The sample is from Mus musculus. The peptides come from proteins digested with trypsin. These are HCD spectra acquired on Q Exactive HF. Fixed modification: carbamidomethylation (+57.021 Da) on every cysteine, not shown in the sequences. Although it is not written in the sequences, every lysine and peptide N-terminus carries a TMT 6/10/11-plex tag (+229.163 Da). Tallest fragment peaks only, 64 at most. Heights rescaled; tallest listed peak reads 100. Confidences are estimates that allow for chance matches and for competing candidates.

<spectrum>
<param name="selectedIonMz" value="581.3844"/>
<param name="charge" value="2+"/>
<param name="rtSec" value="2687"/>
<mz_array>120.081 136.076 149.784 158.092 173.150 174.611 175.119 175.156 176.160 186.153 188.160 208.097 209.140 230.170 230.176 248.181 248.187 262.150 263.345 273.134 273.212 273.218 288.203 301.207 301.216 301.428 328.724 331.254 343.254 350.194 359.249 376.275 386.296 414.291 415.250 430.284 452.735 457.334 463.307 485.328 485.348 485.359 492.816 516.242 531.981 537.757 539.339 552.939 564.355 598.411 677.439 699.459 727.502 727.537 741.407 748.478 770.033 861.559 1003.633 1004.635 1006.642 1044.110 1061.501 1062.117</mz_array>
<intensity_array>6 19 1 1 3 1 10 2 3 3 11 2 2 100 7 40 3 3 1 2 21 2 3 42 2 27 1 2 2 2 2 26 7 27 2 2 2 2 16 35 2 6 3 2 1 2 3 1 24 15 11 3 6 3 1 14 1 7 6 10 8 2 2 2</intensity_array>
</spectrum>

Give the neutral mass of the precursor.
1160.754 Da. Working: subtract the proton mass 1.00728 from the m/z, then multiply by 2.

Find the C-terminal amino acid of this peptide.
Lysine, written K.

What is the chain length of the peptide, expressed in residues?
The peptide is 7 residues long.

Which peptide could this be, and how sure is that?
#1 ALAITSK [near certain]

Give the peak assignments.
230.17 intact tag | 273.21 a(1) | 301.21 b(1) | 359.25 y(1)-NH3 | 376.28 y(1) | 386.30 a(2) | 414.29 b(2) | 457.33 a(3) | 463.31 y(2) | 485.33 b(3) | 564.36 y(3) | 598.41 b(4) | 677.44 y(4) | 699.46 b(5) | 748.48 y(5) | 861.56 y(6)

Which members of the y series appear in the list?
y1, y2, y3, y4, y5 and y6.

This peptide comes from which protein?
RNA polymerase-associated protein RTF1 homolog (Rtf1, A2AQ19), residues 684 to 690.